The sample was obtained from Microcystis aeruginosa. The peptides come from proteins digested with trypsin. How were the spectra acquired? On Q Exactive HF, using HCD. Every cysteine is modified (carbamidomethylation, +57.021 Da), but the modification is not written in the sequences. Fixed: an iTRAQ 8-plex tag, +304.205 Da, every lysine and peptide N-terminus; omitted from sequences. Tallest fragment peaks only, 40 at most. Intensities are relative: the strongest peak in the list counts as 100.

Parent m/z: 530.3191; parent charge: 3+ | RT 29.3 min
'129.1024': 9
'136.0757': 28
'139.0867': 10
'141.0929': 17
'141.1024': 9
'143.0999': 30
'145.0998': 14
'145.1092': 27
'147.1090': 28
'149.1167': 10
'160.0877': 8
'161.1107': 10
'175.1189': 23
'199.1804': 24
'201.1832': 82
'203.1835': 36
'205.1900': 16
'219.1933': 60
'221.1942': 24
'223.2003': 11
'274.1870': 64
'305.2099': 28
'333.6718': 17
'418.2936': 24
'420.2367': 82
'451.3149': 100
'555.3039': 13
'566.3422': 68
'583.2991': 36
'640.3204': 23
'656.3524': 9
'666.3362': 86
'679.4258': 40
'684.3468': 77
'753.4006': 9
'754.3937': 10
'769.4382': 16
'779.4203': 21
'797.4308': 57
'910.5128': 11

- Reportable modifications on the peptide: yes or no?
  No.

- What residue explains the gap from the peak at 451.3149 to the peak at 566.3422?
  gap=115.0273; residue=aspartate (D); residue mass=115.0269

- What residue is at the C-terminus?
  The residue is lysine (K).

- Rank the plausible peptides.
  DYTLIIDK (confidence 99%)

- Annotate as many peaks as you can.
  - 136.0757: immonium Y
- 305.2099: cleaved tag
- 420.2367: b1
- 451.3149: y1
- 555.3039: a2
- 566.3422: y2
- 583.2991: b2
- 656.3524: a3
- 666.3362: b3-H2O
- 679.4258: y3
- 684.3468: b3
- 769.4382: a4
- 779.4203: b4-H2O
- 797.4308: b4
- 910.5128: b5

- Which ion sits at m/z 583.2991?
  Identity of m/z 583.2991: b2 - the first 2 residues (DY), charge 1+.

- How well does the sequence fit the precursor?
  The m/z calculates to 530.3184, so the error is +1.3 ppm.

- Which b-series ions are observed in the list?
  b1, b2, b3, b4 and b5.

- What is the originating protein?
  VWFA domain-containing protein (MAE_06250, B0JPD6), residues 6 to 13.